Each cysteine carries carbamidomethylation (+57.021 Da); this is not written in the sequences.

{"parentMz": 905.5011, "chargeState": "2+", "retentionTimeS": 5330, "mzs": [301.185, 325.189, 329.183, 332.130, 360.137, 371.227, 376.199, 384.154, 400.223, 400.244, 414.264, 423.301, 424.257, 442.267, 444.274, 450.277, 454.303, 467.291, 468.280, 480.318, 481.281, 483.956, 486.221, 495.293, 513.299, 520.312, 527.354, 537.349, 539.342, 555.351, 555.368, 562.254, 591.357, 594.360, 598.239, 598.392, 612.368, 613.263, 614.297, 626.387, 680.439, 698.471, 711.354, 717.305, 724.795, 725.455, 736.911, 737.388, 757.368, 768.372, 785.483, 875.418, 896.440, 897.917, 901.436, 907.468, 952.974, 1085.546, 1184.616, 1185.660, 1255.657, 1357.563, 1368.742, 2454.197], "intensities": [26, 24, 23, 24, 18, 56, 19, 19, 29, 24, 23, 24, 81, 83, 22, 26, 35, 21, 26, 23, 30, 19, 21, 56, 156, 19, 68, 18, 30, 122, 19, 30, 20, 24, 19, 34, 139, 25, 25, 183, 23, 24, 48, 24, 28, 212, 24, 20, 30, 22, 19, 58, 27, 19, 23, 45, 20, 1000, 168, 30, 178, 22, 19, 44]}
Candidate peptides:
#1 GIISALAVPLLEEENNK [90%]
Mods: none
Formula: C80H136N20O27
Calculated monoisotopic mass: 1808.9884 Da
Share of listed intensity explained: 61%
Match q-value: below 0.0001
Neutral mass: 1808.988 Da
Peak assignments: b4 at 371.23, b5-H2O at 424.26, b5 at 442.27, a6 at 527.35, b6 at 555.35, a7 at 598.39, b7 at 626.39, int PLLEEE at 711.35, b8 at 725.46, y7 at 875.42, y9 at 1085.55, y10 at 1184.62, y11 at 1255.66, y12 at 1368.74

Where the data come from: Protease: trypsin. The measurements were made on timsTOF Pro.